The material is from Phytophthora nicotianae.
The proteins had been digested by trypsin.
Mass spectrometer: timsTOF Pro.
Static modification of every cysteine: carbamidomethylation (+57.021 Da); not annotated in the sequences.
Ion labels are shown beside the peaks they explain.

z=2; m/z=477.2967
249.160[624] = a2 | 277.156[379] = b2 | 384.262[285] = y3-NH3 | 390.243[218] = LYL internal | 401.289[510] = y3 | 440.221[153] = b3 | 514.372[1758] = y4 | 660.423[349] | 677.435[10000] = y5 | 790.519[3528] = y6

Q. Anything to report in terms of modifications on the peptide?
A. No, none to report.

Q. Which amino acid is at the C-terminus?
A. R = arginine.

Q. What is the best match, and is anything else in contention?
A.
  YLYLLLR	near certain